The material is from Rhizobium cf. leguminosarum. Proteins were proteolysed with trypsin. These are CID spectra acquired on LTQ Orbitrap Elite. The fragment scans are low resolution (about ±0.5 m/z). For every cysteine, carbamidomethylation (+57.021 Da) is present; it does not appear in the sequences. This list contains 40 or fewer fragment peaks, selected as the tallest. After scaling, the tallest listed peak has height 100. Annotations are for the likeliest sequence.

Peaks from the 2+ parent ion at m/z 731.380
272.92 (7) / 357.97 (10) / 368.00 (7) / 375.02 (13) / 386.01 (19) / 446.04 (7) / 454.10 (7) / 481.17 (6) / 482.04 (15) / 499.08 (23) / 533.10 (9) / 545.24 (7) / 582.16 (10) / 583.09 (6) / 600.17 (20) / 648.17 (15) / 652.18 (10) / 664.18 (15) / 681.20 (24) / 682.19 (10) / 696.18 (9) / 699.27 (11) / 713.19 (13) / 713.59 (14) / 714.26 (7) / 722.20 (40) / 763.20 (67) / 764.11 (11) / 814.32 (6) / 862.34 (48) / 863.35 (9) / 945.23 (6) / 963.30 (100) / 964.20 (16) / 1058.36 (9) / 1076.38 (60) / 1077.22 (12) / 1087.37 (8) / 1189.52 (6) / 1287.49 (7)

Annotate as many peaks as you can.
b3+ 272.92 | a4+ or y3-NH3+ 357.97 | b4-H2O+ 368.00 | y3+ 375.02 | b4+ 386.01 | y4+ 446.04 | b5-H2O+ 481.17 | b5-NH3+ or y9++ 482.04 | b5+ 499.08 | y5+ 533.10 | b6-H2O+ 582.16 | b6+ 600.17 | y6+ 648.17 | y12++ 652.18 | b7-H2O+ 681.20 | b7+ 699.27 | precursor-H2O++ 722.20 | y7+ 763.20 | y7+ M+1 764.11 | b8+ 814.32 | y8+ 862.34 | y8+ M+1 863.35 | y9-H2O+ 945.23 | y9+ 963.30 | y9+ M+1 964.20 | y10-H2O+ 1058.36 | y10+ 1076.38 | y10+ M+1 1077.22 | b11+ 1087.37 | y11+ 1189.52 | b13+ 1287.49

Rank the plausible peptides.
SANILTVDDSASIR (confident)

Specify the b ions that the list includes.
b3, b4, b5, b6, b7, b8, b11 and b13.

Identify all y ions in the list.
y3, y4, y5, y6, y7, y8, y9, y10, y11 and y12.

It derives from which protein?
Two-component system response regulator (B5P46_16260, A0A4Q1U094, Rhizobium leguminosarum), residues 2 to 15; number of other genes with the same peptide: 6.

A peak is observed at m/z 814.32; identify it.
At m/z 814.32: b8+, corresponding to the first 8 residues (SANILTVD), charge 1+.